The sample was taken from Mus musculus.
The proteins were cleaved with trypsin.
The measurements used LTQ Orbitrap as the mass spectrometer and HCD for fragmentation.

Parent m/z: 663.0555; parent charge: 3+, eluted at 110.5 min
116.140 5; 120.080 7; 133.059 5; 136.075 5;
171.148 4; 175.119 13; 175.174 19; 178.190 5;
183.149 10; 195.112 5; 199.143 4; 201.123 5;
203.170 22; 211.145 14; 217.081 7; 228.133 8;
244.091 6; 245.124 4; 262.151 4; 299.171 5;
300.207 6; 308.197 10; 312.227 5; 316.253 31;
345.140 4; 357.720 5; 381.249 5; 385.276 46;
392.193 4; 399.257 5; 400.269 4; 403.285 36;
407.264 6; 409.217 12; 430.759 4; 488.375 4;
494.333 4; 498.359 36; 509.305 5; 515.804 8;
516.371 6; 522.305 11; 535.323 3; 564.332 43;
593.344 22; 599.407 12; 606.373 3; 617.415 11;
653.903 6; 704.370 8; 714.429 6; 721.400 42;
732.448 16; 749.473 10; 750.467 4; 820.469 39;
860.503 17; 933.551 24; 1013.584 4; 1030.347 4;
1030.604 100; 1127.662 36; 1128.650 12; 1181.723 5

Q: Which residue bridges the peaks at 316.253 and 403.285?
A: They sit 87.032 apart, and that matches serine (S) (residue mass 87.032).

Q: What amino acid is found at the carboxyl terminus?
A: It is arginine (R).

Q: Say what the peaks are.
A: 175.119 (y1 +R), 262.151 (y2 +S), 409.217 (y3 +F), 522.305 (y4 +I), 593.344 (y5 +A), 721.400 (y6 +Q), 820.469 (y7 +V), 933.551 (y8 +L), 1030.604 (y9 +P), 515.804 (y9 2+), 1127.662 (y10 +P), 564.332 (y10 2+), 203.170 (b2 +[Dimethyl:2H(4)]-GI), 316.253 (b3 +L), 403.285 (b4 +S), 516.371 (b5 +I), 617.415 (b6 +T), 732.448 (b7 +D), 860.503 (b8 +Q), 245.124 (y2-NH3), 392.193 (y3-NH3), 704.370 (y6-NH3), 1013.584 (y9-NH3), 385.276 (b4-H2O), 498.359 (b5-H2O), 599.407 (b6-H2O), 714.429 (b7-H2O), 175.174 (a2), 488.375 (a5), 183.149 (int PL-CO), 195.112 (int PP), 201.123 (int LS), 211.145 (int PL), 217.081 (int TD), 228.133 (int VQ), 244.091 (int DQ), 299.171 (int VQA), 308.197 (int PPL), 345.140 (int TDQ), 407.264 (int PPLV), 509.305 (int PLVQA), 535.323 (int PPLVQ), 120.080 (imm(F))

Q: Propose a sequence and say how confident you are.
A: [Dimethyl:2H(4)]-GILSITDQPPLVQAIFSR
Confidence in the match: 0.90
Close rivals: none in contention

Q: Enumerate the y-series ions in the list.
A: y1, y2, y3, y4, y5, y6, y7, y8, y9 and y10.

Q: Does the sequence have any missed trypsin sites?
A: The peptide contains none.

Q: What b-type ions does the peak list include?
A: b2, b3, b4, b5, b6, b7 and b8.